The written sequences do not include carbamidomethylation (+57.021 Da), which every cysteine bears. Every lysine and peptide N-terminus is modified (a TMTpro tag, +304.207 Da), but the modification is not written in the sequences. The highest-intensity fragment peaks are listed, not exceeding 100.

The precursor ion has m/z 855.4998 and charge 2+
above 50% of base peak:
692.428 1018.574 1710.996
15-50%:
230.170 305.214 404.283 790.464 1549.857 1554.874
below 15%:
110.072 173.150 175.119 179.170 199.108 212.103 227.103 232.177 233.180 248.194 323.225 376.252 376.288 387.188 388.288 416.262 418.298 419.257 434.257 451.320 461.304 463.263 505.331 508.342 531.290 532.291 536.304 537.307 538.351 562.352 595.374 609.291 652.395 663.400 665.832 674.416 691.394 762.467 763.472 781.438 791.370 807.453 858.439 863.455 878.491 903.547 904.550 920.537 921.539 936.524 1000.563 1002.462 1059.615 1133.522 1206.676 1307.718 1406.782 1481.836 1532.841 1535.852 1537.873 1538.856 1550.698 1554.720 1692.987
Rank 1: VTGEVLDPSGK, probability 0.99
Modified residues: only the fixed ones; Chemical formula: C63[13C]14H130N14[15N]4O24; Calculated monoisotopic mass: 1708.9856 Da; Error: -0.3 ppm; From protein: Oxysterol-binding protein (OSBP, A0A9F2R3U7); Protein's organism: Python bivittatus; Neutral mass: 1708.985 Da; Order not shown by the fragments: none
Ions assigned: 305.214 -> intact tag, 376.288 -> a1, 387.188 -> internal-TGEV, 404.283 -> b1, 451.320 -> y1, 505.331 -> b2, 508.342 -> y2, 562.352 -> b3, 595.374 -> y3, 663.400 -> a4, 674.416 -> y4-H2O, 691.394 -> b4, 692.428 -> y4, 762.467 -> a5, 790.464 -> b5, 807.453 -> y5, 903.547 -> b6, 920.537 -> y6, 1000.563 -> b7-H2O, 1018.574 -> b7

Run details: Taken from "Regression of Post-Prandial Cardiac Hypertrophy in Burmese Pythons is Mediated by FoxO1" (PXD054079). Derived from Python bivittatus. Conditions of this sample: material: heart ventricle tissue; mixed: pooled feeding timepoints (TMT multiplex). Cleaved with trypsin. Instrument | Q Exactive HF-X. Where isotope peaks gave a fragment's charge, it was converted to its singly charged m/z.